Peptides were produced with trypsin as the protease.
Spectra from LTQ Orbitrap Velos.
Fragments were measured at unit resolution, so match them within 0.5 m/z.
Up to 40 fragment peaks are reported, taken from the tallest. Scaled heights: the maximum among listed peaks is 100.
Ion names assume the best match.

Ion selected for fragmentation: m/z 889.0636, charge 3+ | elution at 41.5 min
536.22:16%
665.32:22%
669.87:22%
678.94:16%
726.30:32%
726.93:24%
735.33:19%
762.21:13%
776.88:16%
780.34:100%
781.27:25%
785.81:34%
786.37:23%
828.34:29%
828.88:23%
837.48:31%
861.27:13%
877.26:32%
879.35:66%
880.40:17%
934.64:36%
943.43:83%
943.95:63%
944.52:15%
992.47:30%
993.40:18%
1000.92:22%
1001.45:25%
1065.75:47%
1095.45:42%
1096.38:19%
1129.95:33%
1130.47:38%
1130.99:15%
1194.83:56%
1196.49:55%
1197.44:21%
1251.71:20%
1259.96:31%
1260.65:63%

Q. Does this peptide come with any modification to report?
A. None to report.

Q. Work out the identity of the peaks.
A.
536.22: y(4)
665.32: y(5) +E
780.34: y(6) +D
879.35: y(7) +V
992.47: y(8) +L
1095.45: y(9) +C
1196.49: y(10) +T
678.94: b(13)^2
735.33: b(14)^2 +I
785.81: b(15)^2 +T
837.48: b(16)^2 +C
943.43: b(18)^2 +LV
1001.45: b(19)^2 +D
1065.75: b(20)^2 +E
1130.47: b(21)^2 +E
1194.83: b(22)^2 +E
1259.96: b(23)^2 +M
762.21: y(6)-H2O
861.27: y(7)-H2O
669.87: b(13)-H2O^2
726.30: b(14)-H2O^2
776.88: b(15)-H2O^2
781.27: y(6) isotope
880.40: y(7) isotope
1096.38: y(9) isotope
1197.44: y(10) isotope

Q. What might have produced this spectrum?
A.
1) ADVQAHGEGQEFSITCLVDEEEMK | confident

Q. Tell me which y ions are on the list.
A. y4, y5, y6, y7, y8, y9 and y10.

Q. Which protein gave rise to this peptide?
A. Inter-alpha-trypsin inhibitor heavy chain H1 (ITIH1, P19827), residues 525 to 548.